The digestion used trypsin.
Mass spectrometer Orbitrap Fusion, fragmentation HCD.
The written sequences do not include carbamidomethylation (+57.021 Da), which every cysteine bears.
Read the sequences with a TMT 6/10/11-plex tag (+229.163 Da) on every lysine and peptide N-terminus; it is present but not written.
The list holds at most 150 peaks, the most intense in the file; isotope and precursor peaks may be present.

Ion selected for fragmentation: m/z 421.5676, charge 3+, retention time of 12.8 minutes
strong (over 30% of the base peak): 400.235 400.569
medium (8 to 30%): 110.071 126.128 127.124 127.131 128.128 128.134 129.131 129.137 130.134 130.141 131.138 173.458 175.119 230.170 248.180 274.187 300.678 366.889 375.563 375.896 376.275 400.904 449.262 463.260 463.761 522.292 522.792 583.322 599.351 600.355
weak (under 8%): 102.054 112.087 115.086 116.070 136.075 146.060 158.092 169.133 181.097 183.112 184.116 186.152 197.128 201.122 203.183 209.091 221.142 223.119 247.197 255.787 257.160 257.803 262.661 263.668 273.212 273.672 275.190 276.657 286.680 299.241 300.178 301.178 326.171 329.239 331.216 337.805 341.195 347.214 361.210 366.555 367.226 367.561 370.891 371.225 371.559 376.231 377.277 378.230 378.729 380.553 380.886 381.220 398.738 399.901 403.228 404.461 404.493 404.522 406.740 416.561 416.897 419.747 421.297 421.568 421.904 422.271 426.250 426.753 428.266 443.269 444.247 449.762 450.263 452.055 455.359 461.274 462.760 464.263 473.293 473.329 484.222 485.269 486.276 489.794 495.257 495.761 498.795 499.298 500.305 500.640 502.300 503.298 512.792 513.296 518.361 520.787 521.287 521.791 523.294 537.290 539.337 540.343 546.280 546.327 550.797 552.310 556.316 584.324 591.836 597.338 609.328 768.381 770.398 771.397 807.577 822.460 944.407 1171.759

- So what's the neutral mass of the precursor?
  Mass (neutral) 1261.681 Da, computed as (m/z − 1.00728) × 3.

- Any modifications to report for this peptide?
  The answer is yes: oxidation on M2.

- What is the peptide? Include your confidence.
  MM[Oxidation]RPVEVR
Estimated confidence: high
Also possible: M[Oxidation]MRPVEVR (very low)
The site of the modification is ambiguous.

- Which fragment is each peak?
  immonium E at 102.054, immonium R-17 at 112.087, reporter ion at 126.128, reporter ion at 127.124, reporter ion at 127.131, reporter ion at 128.128, reporter ion at 128.134, reporter ion at 129.131, reporter ion at 129.137, reporter ion at 130.134, reporter ion at 130.141, reporter ion at 131.138, y1-17 at 158.092, y1 at 175.119, whole tag at 230.170, y2-17 at 257.160, y2 at 274.187, y2+i at 275.190, y5^2 at 300.178, b1 at 361.210, y6^2 at 378.230, precursor-64^3 at 400.235, precursor-64^3+i at 400.569, precursor-64^3+2i at 400.904, y3 at 403.228, precursor^3 at 421.568, precursor^3+i at 421.904, b2-64 at 444.247, y4-17 at 485.269, y4-17+i at 486.276, b6^2 at 495.257, y4 at 502.300, y4+i at 503.298, y5 at 599.351, y5+i at 600.355

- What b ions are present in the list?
  b1 and b6.

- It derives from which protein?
  Dynein regulatory complex subunit 7 (DRC7, Q8IY82), residues 31 to 38.

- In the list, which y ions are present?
  y1, y2, y3, y4, y5 and y6.

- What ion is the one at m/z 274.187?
  m/z: 274.187 | Ion: y2 | Description: the last 2 residues (VR), charge 1+